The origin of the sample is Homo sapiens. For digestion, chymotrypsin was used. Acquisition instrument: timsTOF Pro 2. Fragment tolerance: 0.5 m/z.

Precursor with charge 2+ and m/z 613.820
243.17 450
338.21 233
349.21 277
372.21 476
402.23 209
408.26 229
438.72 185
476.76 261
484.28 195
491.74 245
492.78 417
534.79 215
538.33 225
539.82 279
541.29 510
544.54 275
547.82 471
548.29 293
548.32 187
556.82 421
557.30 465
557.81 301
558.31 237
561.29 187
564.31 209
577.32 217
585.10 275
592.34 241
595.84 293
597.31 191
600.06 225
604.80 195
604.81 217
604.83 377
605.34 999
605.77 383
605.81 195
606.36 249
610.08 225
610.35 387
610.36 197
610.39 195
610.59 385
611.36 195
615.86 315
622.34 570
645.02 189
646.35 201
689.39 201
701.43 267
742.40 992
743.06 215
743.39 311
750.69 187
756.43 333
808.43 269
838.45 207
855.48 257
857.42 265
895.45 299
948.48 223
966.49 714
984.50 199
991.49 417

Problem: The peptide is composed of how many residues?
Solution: A total of 11 residues.

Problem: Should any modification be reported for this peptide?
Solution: No, none.

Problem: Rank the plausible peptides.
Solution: IEEIHSVSAKN (99%)

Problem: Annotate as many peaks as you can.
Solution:
605.34,y6
742.40,y7
855.48,y8
984.50,y9
492.78,y9^2+
557.30,y10^2+
243.17,b2
372.21,b3
622.34,b5
808.43,b7
895.45,b8
966.49,b9
547.82,b10^2+
402.23,y4-17
838.45,y8-17
948.48,b9-18
604.83,prec-18^2+
605.77,prec-17^2+

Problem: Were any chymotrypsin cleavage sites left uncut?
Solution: Count: 0.

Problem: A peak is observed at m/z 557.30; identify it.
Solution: At m/z 557.30: y10^2+, corresponding to the last 10 residues (EEIHSVSAKN), charge 2+.